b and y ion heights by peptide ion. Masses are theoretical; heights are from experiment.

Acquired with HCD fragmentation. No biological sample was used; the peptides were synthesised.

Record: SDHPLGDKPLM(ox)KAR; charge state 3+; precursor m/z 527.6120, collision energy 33
(175.119;5)[y1]  (203.066;1)[b2]  (246.156;2)[y2]  (340.125;45)[b3]  (366.215;22)[y6^2+]  (374.251;5)[y3]  (430.263;17)[y7^2+]  (437.178;2)[b4]
(474.233;2)[b9^2+]  (487.776;1)[y8^2+]  (516.287;14)[y9^2+]  (521.286;8)[y4]  (530.775;1)[b10^2+]  (550.262;3)[b5]  (572.829;15)[y10^2+]  (607.283;1)[b6]
(621.355;100)[y11^2+]  (634.370;6)[y5]  (689.885;1)[y12^2+]  (722.310;10)[b7]  (731.423;24)[y6]  (850.405;4)[b8]  (859.518;4)[y7]  (1031.567;4)[y9]

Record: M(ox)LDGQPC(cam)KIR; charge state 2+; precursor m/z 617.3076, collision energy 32
(175.119;18)[y1]  (261.127;27)[b2]  (288.203;8)[y2]  (337.194;8)[y5^2+]  (376.154;20)[b3]  (416.298;5)[y3]  (429.734;11)[y7^2+]  (433.175;5)[b4]
(487.248;13)[y8^2+]  (543.790;6)[y9^2+]  (561.234;7)[b5]  (673.381;100)[y5]  (801.440;7)[y6]  (858.461;41)[y7]  (973.488;56)[y8]  (1059.496;2)[b9]
(1086.572;7)[y9]

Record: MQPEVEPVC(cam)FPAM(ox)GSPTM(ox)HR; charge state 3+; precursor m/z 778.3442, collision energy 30
(175.119;19)[y1]  (260.106;100)[b2]  (312.178;12)[y2]  (329.160;12)[y5^2+]  (357.159;38)[b3]  (459.213;4)[y3]  (474.705;10)[y8^2+]  (486.202;10)[b4]
(558.750;60)[y10^2+]  (560.261;3)[y4]  (585.270;3)[b5]  (632.284;18)[y11^2+]  (657.314;49)[y5]  (712.299;19)[y12^2+]  (714.313;6)[b6]  (744.346;11)[y6]
(801.367;50)[y7]  (810.360;96)[y14^2+]  (811.365;53)[b7]  (874.881;19)[y15^2+]  (924.416;15)[y16^2+]  (948.403;19)[y8]  (988.937;4)[y17^2+]  (1019.440;14)[y9]
(1037.463;69)[y18^2+]  (1116.492;71)[y10]  (1263.561;14)[y11]  (1423.592;12)[y12]  (1619.713;18)[y14]

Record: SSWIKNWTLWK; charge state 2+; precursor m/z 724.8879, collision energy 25
(147.113;41)[y1]  (175.071;7)[b2]  (333.192;83)[y2]  (361.151;71)[b3]  (446.276;21)[y3]  (474.235;30)[b4]  (488.274;5)[y7^2+]  (502.253;2)[b8^2+]
(544.816;15)[y8^2+]  (547.324;16)[y4]  (558.795;2)[b9^2+]  (602.330;5)[b5]  (637.856;86)[y9^2+]  (651.835;6)[b10^2+]  (681.372;20)[y10^2+]  (716.373;100)[b6]
(733.403;16)[y5]  (847.446;61)[y6]  (902.452;8)[b7]  (975.541;83)[y7]  (1003.500;10)[b8]  (1088.625;35)[y8]  (1116.584;34)[b9]  (1274.704;6)[y9]
(1302.663;14)[b10]

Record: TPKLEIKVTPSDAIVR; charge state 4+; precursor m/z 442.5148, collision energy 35
(175.119;36)[y1]  (194.139;5)[y3^2+]  (199.108;8)[b2]  (229.658;3)[y4^2+]  (274.187;100)[y2]  (327.203;6)[b3]  (369.897;2)[b10^3+]  (387.271;67)[y3]
(405.758;3)[b7^2+]  (440.287;8)[b4]  (455.292;6)[b8^2+]  (458.309;43)[y4]  (505.816;23)[b9^2+]  (569.329;12)[b5]  (573.336;30)[y5]  (597.858;3)[b11^2+]
(655.372;15)[b12^2+]  (660.367;5)[y6]  (682.413;12)[b6]  (690.890;2)[b13^2+]  (810.508;3)[b7]  (909.577;3)[b8]  (1010.624;3)[b9]

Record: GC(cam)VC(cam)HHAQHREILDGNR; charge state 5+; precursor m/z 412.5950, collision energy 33
(173.595;1)[y3^2+]  (175.119;30)[y1]  (218.059;36)[b2]  (289.162;17)[y2]  (317.128;4)[b3]  (346.183;100)[y3]  (413.218;5)[y10^3+]  (415.182;3)[b10^3+]
(458.196;21)[b11^3+]  (461.210;74)[y4]  (482.583;9)[y12^3+]  (486.765;2)[y8^2+]  (495.891;4)[b12^3+]  (528.270;7)[y13^3+]  (555.294;5)[y9^2+]  (574.294;7)[y5]
(581.613;5)[y14^3+]  (619.323;10)[y10^2+]  (654.842;13)[y11^2+]  (686.791;9)[b11^2+]  (723.371;16)[y12^2+]  (816.421;1)[y7]

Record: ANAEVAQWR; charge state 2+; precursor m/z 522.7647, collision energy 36
(175.119;19)[y1]  (186.087;72)[b2]  (257.124;23)[b3]  (361.198;16)[y2]  (386.167;7)[b4]  (489.257;17)[y3]  (560.294;91)[y4]  (659.362;100)[y5]
(788.405;54)[y6]  (859.442;67)[y7]  (973.485;2)[y8]